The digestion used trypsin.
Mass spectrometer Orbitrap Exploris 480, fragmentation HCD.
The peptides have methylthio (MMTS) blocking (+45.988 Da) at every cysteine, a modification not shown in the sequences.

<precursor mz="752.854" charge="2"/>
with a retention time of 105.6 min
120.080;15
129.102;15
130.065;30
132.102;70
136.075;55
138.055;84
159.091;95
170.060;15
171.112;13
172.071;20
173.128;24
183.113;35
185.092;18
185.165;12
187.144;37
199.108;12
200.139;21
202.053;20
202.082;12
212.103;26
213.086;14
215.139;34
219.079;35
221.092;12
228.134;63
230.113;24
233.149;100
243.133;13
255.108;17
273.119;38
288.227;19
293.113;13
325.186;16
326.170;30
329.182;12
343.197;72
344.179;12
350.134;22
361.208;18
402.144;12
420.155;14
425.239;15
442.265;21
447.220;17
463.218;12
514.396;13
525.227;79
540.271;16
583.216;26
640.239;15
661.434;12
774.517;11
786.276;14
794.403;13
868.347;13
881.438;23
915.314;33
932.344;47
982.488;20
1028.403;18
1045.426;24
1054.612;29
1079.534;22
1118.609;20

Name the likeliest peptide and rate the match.
- AM[+15.9949]SNYGYEIVQTL - 99%

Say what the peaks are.
132.102,y(1)
136.075,imm Y
215.139,y(2)-H2O
219.079,b(2)
233.149,y(2)
329.182,internal-VQT
343.197,y(3)-H2O
344.179,y(3)-NH3
350.134,internal-GYE
361.208,y(3)
402.144,b(4)-H2O
420.155,b(4)
442.265,y(4)-H2O
463.218,internal-GYEI
583.216,b(5)
640.239,b(6)
786.276,b(7)-NH3
868.347,b(8)-CH4SO
915.314,b(8)-NH3
932.344,b(8)
1028.403,b(9)-NH3
1045.426,b(9)

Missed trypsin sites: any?
It has none.

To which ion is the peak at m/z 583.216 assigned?
Assignment for m/z 583.216: b(5), i.e. the first 5 residues (AMSNY), charge 1+.

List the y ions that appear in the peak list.
y1, y2 and y3.

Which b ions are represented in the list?
b2, b4, b5, b6, b8 and b9.